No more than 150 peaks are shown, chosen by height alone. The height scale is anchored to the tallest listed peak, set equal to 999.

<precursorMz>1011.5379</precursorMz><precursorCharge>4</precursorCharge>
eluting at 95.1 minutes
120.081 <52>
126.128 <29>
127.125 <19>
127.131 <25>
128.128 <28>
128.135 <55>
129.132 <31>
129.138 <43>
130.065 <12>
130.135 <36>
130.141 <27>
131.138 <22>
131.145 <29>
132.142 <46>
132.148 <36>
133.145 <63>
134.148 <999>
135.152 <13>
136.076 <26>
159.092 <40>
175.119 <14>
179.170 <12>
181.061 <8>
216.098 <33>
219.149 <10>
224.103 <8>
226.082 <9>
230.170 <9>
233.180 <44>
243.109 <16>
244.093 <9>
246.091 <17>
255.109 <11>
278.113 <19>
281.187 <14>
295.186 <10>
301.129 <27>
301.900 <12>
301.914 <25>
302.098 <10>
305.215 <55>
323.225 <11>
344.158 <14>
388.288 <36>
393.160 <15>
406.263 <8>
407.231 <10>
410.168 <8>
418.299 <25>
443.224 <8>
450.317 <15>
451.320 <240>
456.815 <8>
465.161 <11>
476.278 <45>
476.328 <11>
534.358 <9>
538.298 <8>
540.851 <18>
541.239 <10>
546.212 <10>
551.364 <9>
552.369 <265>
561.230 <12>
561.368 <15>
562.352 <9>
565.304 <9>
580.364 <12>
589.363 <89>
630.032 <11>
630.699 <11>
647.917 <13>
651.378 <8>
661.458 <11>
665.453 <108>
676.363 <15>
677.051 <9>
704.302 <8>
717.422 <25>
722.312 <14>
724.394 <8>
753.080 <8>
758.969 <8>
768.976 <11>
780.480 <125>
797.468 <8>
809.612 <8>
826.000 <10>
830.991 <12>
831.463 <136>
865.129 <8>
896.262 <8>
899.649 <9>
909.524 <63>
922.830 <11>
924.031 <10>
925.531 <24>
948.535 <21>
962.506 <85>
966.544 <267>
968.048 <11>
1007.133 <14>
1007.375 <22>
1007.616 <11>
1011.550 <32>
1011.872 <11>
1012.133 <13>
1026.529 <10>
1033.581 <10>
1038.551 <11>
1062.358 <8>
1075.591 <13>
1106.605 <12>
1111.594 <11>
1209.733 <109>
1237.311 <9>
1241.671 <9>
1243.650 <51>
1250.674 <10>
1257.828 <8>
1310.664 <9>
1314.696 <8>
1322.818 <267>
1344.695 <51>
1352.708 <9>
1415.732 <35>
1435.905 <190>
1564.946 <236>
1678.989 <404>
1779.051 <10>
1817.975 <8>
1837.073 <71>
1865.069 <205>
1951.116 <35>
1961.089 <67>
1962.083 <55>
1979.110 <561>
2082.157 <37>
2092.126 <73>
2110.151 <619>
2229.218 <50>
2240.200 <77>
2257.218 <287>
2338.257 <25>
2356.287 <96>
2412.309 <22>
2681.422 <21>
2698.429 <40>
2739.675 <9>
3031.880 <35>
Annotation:
120.081  imm F
126.128  tag reporter
127.125  tag reporter
127.131  tag reporter
128.128  tag reporter
128.135  tag reporter
129.132  tag reporter
129.138  tag reporter
130.135  tag reporter
130.141  tag reporter
131.138  tag reporter
131.145  tag reporter
132.142  tag reporter
132.148  tag reporter
133.145  tag reporter
134.148  tag reporter
135.152  tag reporter
136.076  imm Y
159.092  imm W
216.098  int SQ
226.082  int EN-H2O
244.093  int EN
246.091  int NM
278.113  int NY
301.129  int NW
302.098  int GED
305.215  intact tag
344.158  int GSQA
393.160  int NMF
418.299  b(1)
451.320  y(1)
465.161  int YGED
476.328  b(3)++
534.358  y(2)-H2O
540.851  b(4)++
546.212  int NWNM
552.369  y(2)
562.352  int K[TMTpro]E
565.304  y(7)++
665.453  y(3)
780.480  y(4)
830.991  b(9)-H2O++
909.524  y(5)
924.031  b(10)-H2O++
948.535  y(6)-H2O
966.544  y(6)
1111.594  y(7)-H2O
1209.733  b(5)
1241.671  b(16)-H2O++
1243.650  y(8)
1250.674  b(16)++
1314.696  b(17)++
1322.818  b(6)
1344.695  y(9)
1415.732  y(10)
1435.905  b(7)
1564.946  b(8)
1678.989  b(9)
1837.073  a(10)
1865.069  b(10)
1951.116  a(11)
1961.089  b(11)-H2O
1962.083  b(11)-H2O iso1
1979.110  b(11)
2082.157  a(12)
2092.126  b(12)-H2O
2110.151  b(12)
2229.218  a(13)
2240.200  b(13)-NH3
2257.218  b(13)
2356.287  b(14)
2681.422  b(18)-H2O
Proposed peptide: [TMTpro]-LTK[TMTpro]EEILENWNMFVGSQATNYGEDLTK[TMTpro]
How sure: very strong
Could also be: none found
Elemental formula: C162[13C]21H287N37[15N]6O56S | Share of listed intensity explained: 83% | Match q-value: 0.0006 | Neutral mass: 4042.122 Da

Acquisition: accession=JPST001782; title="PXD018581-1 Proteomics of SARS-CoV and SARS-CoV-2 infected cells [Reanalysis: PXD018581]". Sample conditions: organism: Homo sapiens; strain: H1299; material: cells. The protease here was trypsin. Measurements were performed with Q Exactive HF-X as the instrument.